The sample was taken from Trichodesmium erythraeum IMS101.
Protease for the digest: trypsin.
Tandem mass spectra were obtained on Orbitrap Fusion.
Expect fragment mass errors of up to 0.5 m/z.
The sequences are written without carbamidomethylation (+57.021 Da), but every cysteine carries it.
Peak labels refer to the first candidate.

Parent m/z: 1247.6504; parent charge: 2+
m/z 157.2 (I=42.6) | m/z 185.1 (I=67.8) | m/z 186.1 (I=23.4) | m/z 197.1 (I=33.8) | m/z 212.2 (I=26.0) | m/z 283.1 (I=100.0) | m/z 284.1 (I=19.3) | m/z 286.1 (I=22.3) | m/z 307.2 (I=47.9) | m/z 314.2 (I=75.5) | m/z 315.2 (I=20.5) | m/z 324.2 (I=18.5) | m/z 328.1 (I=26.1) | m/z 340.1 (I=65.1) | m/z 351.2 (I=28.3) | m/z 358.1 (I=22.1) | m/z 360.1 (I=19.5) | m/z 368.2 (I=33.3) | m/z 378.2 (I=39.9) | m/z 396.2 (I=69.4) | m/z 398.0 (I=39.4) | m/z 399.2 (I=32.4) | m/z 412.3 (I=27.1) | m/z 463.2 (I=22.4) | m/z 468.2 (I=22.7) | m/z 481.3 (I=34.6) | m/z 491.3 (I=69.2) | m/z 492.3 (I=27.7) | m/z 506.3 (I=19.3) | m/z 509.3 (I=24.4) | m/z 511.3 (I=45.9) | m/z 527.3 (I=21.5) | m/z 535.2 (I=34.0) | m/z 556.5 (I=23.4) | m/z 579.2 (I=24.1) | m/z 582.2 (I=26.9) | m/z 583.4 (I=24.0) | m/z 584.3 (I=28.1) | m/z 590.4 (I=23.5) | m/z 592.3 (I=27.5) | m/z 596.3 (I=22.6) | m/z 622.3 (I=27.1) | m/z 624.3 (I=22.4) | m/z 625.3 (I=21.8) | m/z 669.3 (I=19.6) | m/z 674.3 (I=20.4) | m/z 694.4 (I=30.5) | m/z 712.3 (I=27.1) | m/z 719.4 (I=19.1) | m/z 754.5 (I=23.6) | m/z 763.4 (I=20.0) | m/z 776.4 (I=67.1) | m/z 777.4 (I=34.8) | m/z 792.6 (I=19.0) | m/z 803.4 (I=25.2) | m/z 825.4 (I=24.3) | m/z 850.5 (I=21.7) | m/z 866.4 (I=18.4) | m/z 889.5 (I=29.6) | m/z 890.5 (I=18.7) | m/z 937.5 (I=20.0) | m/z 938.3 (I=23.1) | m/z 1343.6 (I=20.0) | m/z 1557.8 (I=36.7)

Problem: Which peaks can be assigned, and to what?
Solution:
a2+	157.2
b2+	185.1
a3+	286.1
y2+	307.2
b3+	314.2
y3-H2O+	360.1
y3+	378.2
y4+	491.3
y4+ M+1	492.3
y5+	590.4
b6-NH3+	622.3
y6+	719.4
y7+	776.4
y7+ M+1	777.4
y8+	889.5
y8+ M+1	890.5
b9+	937.5
y11+	1343.6
y13+	1557.8

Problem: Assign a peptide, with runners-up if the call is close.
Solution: AIEIDPNAILTYQYLGEVLACK
ID confidence: 99%
Runners-up: -